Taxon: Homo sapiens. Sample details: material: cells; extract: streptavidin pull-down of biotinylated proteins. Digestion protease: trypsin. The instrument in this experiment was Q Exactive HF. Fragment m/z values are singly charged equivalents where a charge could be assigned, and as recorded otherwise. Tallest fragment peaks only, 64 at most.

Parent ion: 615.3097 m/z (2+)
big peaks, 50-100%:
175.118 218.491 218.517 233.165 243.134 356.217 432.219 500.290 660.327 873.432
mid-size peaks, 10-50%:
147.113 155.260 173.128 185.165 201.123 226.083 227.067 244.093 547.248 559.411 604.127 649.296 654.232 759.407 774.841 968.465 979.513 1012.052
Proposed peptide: ENINVLDQER
Match confidence: 0.99
Calculated monoisotopic mass: 1228.6048 Da | Precursor mass error: +0.1 ppm | Share of listed intensity explained: 35% | Bond coverage: 7 of 9 | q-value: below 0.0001 | Measured neutral mass: 1228.605 Da | Order not fixed by the main ion series: E1-N2, Q8-E9
Annotated peaks:
175.118 → y1
226.083 → b2-H2O
227.067 → b2-NH3
244.093 → b2
432.219 → y3
547.248 → y4
660.327 → y5
759.407 → y6
873.432 → y7